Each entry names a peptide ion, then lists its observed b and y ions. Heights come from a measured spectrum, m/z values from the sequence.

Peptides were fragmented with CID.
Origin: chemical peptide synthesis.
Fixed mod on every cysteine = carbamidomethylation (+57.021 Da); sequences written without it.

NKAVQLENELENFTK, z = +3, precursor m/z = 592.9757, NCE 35
#1 243.145 30 b2
#2 248.160 80 y2
#3 271.158 20 b5^2+
#4 314.182 50 b3
#5 327.700 30 b6^2+
#6 376.203 110 y6^2+
#7 392.222 230 b7^2+
#8 395.229 90 y3
#9 413.251 90 b4
#10 440.724 70 y7^2+
#11 449.243 110 b8^2+
#12 497.746 310 y8^2+
#13 509.272 260 y4
#14 513.764 999 b9^2+
#15 541.309 180 b5
#16 562.267 230 y9^2+
#17 570.306 310 b10^2+
#18 618.809 70 y10^2+
#19 634.828 210 b11^2+
#20 638.314 709 y5
#21 654.393 180 b6
#22 682.838 50 y11^2+
#23 691.849 60 b12^2+
#24 732.372 50 y12^2+
#25 751.398 629 y6
#26 765.383 120 b13^2+
#27 767.891 30 y13^2+
#28 783.436 350 b7
#29 815.907 320 b14^2+
#30 880.441 120 y7
#31 897.479 40 b8
#32 994.484 220 y8
#33 1026.521 60 b9
#34 1123.527 20 y9

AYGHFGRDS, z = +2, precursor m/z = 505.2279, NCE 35
#1 221.077 20 y2
#2 235.108 80 b2
#3 288.632 20 b5^2+
#4 292.129 40 b3
#5 359.667 529 y6^2+
#6 377.178 280 y3
#7 388.178 999 y7^2+
#8 395.193 110 b7^2+
#9 429.188 370 b4
#10 434.199 579 y4
#11 452.707 420 b8^2+
#12 469.709 450 y8^2+
#13 576.257 270 b5
#14 581.268 829 y5
#15 633.278 20 b6
#16 718.327 160 y6
#17 775.348 519 y7

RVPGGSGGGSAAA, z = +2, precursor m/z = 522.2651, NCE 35
#1 161.092 10 y2
#2 256.177 100 b2
#3 406.704 20 b10^2+
#4 433.204 120 y6
#5 442.223 140 b11^2+
#6 477.741 999 b12^2+
#7 490.226 220 y7
#8 788.353 190 y11
#9 812.401 30 b10
#10 883.438 90 b11

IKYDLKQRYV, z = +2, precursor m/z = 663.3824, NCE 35
#1 242.186 111 b2
#2 281.150 19 y2
#3 403.748 185 y6^2+
#4 405.250 166 b3
#5 437.251 222 y3
#6 445.261 19 b7^2+
#7 461.261 92 y7^2+
#8 520.277 333 b4
#9 523.311 204 b8^2+
#10 542.793 796 y8^2+
#11 565.309 555 y4
#12 604.843 759 b9^2+
#13 606.840 666 y9^2+
#14 633.361 278 b5
#15 693.404 426 y5
#16 761.456 240 b6
#17 806.488 518 y6
#18 889.514 74 b7
#19 921.515 444 y7
#20 1045.615 19 b8
#21 1084.579 999 y8
#22 1208.679 19 b9

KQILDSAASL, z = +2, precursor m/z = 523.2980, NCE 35
#1 219.134 522 y2
#2 290.171 68 y3
#3 343.198 45 b6^2+
#4 361.208 45 y4
#5 370.245 182 b3
#6 378.716 45 b7^2+
#7 414.235 136 b8^2+
#8 448.240 545 y5
#9 457.751 999 b9^2+
#10 483.329 318 b4
#11 563.267 204 y6
#12 598.356 250 b5
#13 676.351 136 y7
#14 685.388 91 b6
#15 756.425 204 b7
#16 789.435 45 y8
#17 827.462 954 b8
#18 914.494 454 b9

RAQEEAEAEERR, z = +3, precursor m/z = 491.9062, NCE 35
#1 166.114 460 y2^2+
#2 175.119 130 y1
#3 228.146 40 b2
#4 230.635 430 y3^2+
#5 295.156 20 y4^2+
#6 307.648 10 b5^2+
#7 331.220 999 y2
#8 343.167 20 b6^2+
#9 356.204 70 b3
#10 395.196 40 y6^2+
#11 407.688 30 b7^2+
#12 430.715 470 y7^2+
#13 443.207 130 b8^2+
#14 460.263 90 y3
#15 485.247 90 b4
#16 495.236 10 y8^2+
#17 559.757 30 y9^2+
#18 572.249 110 b10^2+
#19 589.305 50 y4
#20 614.289 460 b5
#21 623.787 70 y10^2+
#22 650.300 390 b11^2+
#23 659.305 699 y11^2+
#24 660.342 140 y5
#25 685.326 200 b6
#26 789.385 10 y6
#27 814.369 400 b7
#28 885.406 40 b8
#29 1014.449 140 b9
#30 1143.491 240 b10

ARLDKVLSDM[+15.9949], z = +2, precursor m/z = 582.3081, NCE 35
#1 166.053 49 y1
#2 281.080 171 y2
#3 368.112 195 y3
#4 398.756 73 b7^2+
#5 442.272 49 b8^2+
#6 456.257 341 b4
#7 481.196 244 y4
#8 499.785 999 b9^2+
#9 683.420 317 b6
#10 708.360 97 y6
#11 796.504 609 b7
#12 883.536 97 b8
#13 936.471 49 y8
#14 998.563 171 b9

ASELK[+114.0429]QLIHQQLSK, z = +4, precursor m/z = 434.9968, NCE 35
#1 147.113 10 y1
#2 159.076 120 b2
#3 234.145 20 y2
#4 247.473 30 y6^3+
#5 285.168 30 y7^3+
#6 288.119 80 b3
#7 302.177 30 y5^2+
#8 322.174 150 b5^2+
#9 322.863 110 y8^3+
#10 347.229 30 y3
#11 365.549 110 y9^3+
#12 370.706 250 y6^2+
#13 378.880 20 b9^3+
#14 386.203 110 b6^2+
#15 401.203 150 b4
#16 421.567 100 b10^3+
#17 427.248 999 y7^2+
#18 442.745 50 b7^2+
#19 446.261 290 y10^3+
#20 464.253 10 b11^3+
#21 475.287 40 y4
#22 483.790 779 y8^2+
#23 499.287 10 b8^2+
#24 501.947 30 b12^3+
#25 526.970 939 y12^3+
#26 530.958 90 b13^3+
#27 547.819 599 y9^2+
#28 555.981 949 y13^3+
#29 567.817 30 b9^2+
#30 603.346 60 y5
#31 631.846 10 b10^2+
#32 643.341 60 b5
#33 668.888 30 y10^2+
#34 725.430 30 y11^2+
#35 740.405 20 y6
#36 771.400 50 b6

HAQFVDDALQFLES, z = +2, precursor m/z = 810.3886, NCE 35
#1 348.177 20 y3
#2 495.245 70 y4
#3 499.241 20 b9^2+
#4 563.270 50 b10^2+
#5 583.299 40 b5
#6 623.304 90 y5
#7 636.804 270 b11^2+
#8 693.346 599 b12^2+
#9 698.326 30 b6
#10 736.388 30 y6
#11 757.867 999 b13^2+
#12 884.390 50 b8
#13 997.474 160 b9
#14 1037.479 30 y9
#15 1125.532 290 b10
#16 1272.601 150 b11
#17 1385.685 110 b12

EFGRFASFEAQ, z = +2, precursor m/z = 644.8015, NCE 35
#1 218.114 333 y2
#2 277.118 67 b2
#3 319.158 22 b5^2+
#4 334.140 11 b3
#5 347.156 300 y3
#6 354.677 22 b6^2+
#7 398.193 33 b7^2+
#8 471.727 133 b8^2+
#9 478.235 100 y8^2+
#10 490.241 111 b4
#11 494.225 599 y4
#12 506.746 178 y9^2+
#13 536.248 300 b9^2+
#14 571.767 677 b10^2+
#15 580.280 67 y10^2+
#16 581.257 999 y5
#17 637.309 688 b5
#18 652.294 111 y6
#19 708.346 888 b6
#20 795.378 677 b7
#21 799.362 644 y7
#22 942.447 710 b8
#23 955.463 55 y8
#24 1012.485 211 y9
#25 1071.489 688 b9
#26 1142.526 910 b10